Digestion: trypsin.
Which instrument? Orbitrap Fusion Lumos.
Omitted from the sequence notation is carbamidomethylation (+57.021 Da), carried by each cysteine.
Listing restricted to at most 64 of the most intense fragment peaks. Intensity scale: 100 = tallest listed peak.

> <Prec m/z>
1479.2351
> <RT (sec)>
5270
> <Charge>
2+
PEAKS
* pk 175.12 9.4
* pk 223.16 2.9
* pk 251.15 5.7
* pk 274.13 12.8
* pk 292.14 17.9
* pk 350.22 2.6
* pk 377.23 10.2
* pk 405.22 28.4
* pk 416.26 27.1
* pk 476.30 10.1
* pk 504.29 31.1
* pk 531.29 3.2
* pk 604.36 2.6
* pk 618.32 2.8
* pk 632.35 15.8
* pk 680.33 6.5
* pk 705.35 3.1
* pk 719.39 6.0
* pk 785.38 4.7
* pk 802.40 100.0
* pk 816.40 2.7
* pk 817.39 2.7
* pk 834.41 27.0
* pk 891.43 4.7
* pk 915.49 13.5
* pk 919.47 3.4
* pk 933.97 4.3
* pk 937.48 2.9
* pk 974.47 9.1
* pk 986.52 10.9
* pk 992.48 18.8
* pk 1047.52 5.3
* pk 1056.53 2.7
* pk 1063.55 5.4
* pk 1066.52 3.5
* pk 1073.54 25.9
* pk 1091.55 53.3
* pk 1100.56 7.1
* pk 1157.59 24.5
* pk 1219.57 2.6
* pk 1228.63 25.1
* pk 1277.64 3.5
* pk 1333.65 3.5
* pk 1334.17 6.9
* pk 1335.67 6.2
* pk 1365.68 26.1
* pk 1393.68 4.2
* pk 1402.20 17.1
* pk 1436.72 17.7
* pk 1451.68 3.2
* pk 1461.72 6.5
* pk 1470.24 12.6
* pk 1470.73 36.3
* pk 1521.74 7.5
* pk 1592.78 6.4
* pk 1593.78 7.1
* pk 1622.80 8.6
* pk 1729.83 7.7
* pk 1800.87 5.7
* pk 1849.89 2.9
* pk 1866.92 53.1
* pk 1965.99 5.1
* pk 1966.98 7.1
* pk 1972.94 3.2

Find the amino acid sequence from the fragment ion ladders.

The precursor ion (m/z 1479.2351, charge 2+) has a neutral mass of 2956.456 Da.

y ladder, starting at 19.018 for water plus a proton, read from the C-terminus:
y1 175.12: +156.10 = R
y3 416.26: +241.14 = a gap that fits L/I + Q (order open)
y4 531.29: +115.03 = D
y5 618.32: +87.03 = S
y6 705.35: +87.03 = S
y7 802.40: +97.05 = P
y8 915.49: +113.09 = L/I
y9 986.52: +71.03 = A
y10 1100.56: +114.04 = N
y11 1157.59: +57.03 = G
y12 1228.63: +71.04 = A
y13 1365.68: +137.05 = H
y14 1436.72: +71.04 = A
y15 1622.80: +186.08 = W
y17 1866.92: +244.12 = a gap that fits F + P, or L/I + M (order open)
y18 1965.99: +99.07 = V
From: last y ion; to: whole peptide (MH+); difference: 991.47 = a gap (residues unknown)

b series | from N-terminus | start H+ (1.007):
b? 292.14: +291.13 = a gap that fits Q + Y (order open)
b? 405.22: +113.08 = L/I
b? 504.29: +99.07 = V
b? 632.35: +128.06 = Q
b? 719.39: +87.04 = S
b? 834.41: +115.02 = D
b? 891.43: +57.02 = G
b? 992.48: +101.05 = T
b? 1091.55: +99.07 = V
b? 1335.67: +244.12 = a gap that fits F + P, or L/I + M (order open)
b? 1521.74: +186.07 = W
b? 1592.78: +71.04 = A
b? 1729.83: +137.05 = H
b? 1800.87: +71.04 = A

These singly charged ions give only part of the sequence: <gap 291.13>LVQSDGTV<gap 244.12>WAHAGNALPSSD<gap 241.14>R. Each L may be isoleucine.

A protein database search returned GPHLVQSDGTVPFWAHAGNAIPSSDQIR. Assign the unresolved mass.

- GPH: calculated 291.133, observed 291.13
- PF: calculated 244.121, observed 244.12
- QI: calculated 241.143, observed 241.14
The whole peptide comes to 2956.458 Da, against 2956.456 measured.

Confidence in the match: 0.99
Annotated peaks: 802.40 y7; 1091.55 b11; 1866.92 y17; 1470.73 parent-17^2+; 504.29 b5; 405.22 b4; 416.26 y3; 834.41 b8; 1365.68 y13; 1073.54 b11-18; 1228.63 y12; 1157.59 y11; 992.48 b10; 292.14 b3; 1436.72 y14; 1402.20 y26^2+; 632.35 b6; 915.49 y8; 274.13 b3-18; 1470.24 parent-18^2+; 986.52 y9; 377.23 a4; 476.30 a5; 175.12 y1; 974.47 b10-18; 1622.80 y15; 1729.83 b16; 1521.74 b14; 1966.98 y18 iso1; 1100.56 y10; 1593.78 b15 iso1; 1592.78 b15; 1335.67 b13; 719.39 b7; 1800.87 b17; 251.15 internal HL; 1063.55 a11; 1965.99 y18; 785.38 y7-17; 891.43 b9; 933.97 y17^2+; 1393.68 y26-17^2+; 1333.65 y25^2+; 531.29 y4; 705.35 y6; 1849.89 y17-17; 223.16 internal HL-28; 618.32 y5; 817.39 b8-17; 816.40 b8-18; 350.22 internal HLV